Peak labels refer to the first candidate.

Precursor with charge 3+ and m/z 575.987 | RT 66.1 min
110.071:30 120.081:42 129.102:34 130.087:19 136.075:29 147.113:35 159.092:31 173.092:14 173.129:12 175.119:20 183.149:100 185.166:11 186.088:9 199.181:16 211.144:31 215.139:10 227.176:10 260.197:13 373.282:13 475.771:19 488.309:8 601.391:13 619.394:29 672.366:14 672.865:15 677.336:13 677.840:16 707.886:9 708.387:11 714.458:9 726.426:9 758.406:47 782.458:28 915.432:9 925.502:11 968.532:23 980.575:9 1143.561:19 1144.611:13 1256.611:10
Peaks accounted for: y1 = 147.113, y2 = 260.197, y3 = 373.282, y4 = 488.309, y5 = 601.391, y8 = 980.575, y11^2 = 672.366, y12^2 = 707.886, y13^2 = 758.406, b2 = 211.144, b12^2 = 677.336, y1-H2O = 129.102, y1-NH3 = 130.087, a2 = 183.149, internal TA = 173.092, internal II-CO = 199.181, internal IT = 215.139, internal II = 227.176, imm. H = 110.071, imm. Y = 136.075, y11^2 13C = 672.865, b12^2 13C = 677.840, y12^2 13C = 708.387
Peptide call: PITAAEYEHIIDILK [0.99]
Formula: C80H128N18O24
Calculated monoisotopic mass: 1724.9349 Da
Share of listed intensity explained: 63%
Cleavages seen: 9 of 14
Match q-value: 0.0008
Measured neutral mass: 1724.939 Da
Stretches of unproven order: P1-I2, A5-Y7, E8-I10

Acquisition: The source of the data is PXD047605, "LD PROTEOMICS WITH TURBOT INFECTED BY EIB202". Sample source (organism): Scophthalmus maximus. The sample: material: liver lipid droplets; time: 48 hours post-injection; treatment: PBS injection (control). Digested with trypsin. For these measurements the instrument was Q Exactive HF and fragmentation was done by HCD.